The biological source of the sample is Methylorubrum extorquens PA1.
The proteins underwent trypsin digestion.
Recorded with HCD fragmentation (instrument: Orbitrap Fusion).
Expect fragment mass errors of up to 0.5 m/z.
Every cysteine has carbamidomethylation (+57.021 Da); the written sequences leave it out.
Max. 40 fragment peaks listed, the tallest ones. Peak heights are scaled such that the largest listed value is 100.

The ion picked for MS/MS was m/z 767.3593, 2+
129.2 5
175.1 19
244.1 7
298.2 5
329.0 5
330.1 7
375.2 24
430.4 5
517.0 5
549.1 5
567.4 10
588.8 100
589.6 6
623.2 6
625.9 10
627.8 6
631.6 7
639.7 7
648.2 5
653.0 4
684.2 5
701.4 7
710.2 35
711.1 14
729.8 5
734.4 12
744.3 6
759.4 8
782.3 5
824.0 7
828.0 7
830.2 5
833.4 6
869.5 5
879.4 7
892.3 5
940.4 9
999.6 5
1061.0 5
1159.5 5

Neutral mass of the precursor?
1532.704 Da, obtained as 2 × (m/z − 1.00728).

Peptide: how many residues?
13 residues.

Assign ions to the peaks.
175.1 → y1 +R
375.2 → y3 +AE
734.4 → y6 +PFD
833.4 → y7 +V
710.2 → y12^2
244.1 → b3 +DGA
1159.5 → b10
684.2 → b6-NH3
782.3 → b7-H2O
879.4 → b8-H2O
869.5 → a8

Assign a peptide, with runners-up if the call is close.
DGADWRVPFDAER, probability 0.99

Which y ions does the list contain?
y1, y3, y6, y7 and y12.

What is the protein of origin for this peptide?
DNA-directed RNA polymerase subunit beta (rpoB, A9W8N8), residues 239 to 251.